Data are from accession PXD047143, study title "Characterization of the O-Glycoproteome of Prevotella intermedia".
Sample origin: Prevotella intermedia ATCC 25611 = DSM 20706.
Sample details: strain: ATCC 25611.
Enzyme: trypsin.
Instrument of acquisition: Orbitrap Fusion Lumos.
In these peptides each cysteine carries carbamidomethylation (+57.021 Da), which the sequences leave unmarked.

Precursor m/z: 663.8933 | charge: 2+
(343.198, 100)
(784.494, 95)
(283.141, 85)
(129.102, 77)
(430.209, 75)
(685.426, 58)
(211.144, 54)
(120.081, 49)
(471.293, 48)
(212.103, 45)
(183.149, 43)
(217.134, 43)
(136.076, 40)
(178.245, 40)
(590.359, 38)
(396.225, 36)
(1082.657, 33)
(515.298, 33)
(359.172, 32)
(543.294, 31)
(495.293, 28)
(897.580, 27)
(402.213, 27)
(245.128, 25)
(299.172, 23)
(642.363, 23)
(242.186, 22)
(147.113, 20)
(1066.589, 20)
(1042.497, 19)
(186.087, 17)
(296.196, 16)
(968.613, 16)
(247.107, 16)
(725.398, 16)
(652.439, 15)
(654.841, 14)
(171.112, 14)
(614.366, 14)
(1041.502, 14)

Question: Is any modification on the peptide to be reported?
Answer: No, none to report.

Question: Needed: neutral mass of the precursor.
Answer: M = (m/z − 1.00728) × 2 = 1325.772 Da.

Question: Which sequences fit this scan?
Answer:
1) FPNAIVTIKPIN (prob. 99%)

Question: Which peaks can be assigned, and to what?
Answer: 120.081: imm. F | 183.149: int(PI-CO) | 186.087: int(NA) | 211.144: int(PI) | 212.103: int(PN) | 217.134: a2 | 242.186: int(IK) | 245.128: b2 | 283.141: int(PNA) | 299.172: int(NAI) | 343.198: y3 | 359.172: b3 | 396.225: int(PNAI) | 402.213: a4 | 430.209: b4 | 471.293: y4 | 495.293: int(PNAIV) | 515.298: a5 | 543.294: b5 | 590.359: y11 2+ | 614.366: a6 | 642.363: b6 | 685.426: y6 | 725.398: b7-H2O | 784.494: y7 | 897.580: y8 | 968.613: y9 | 1082.657: y10

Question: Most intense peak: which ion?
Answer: m/z 343.198 is y3: the last 3 residues (PIN), charge 1+.

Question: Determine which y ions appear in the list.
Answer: y3, y4, y6, y7, y8, y9, y10 and y11.

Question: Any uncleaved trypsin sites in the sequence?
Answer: Count: 0.

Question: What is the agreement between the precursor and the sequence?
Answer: The computed m/z is 663.8926; the error is therefore +1.0 ppm.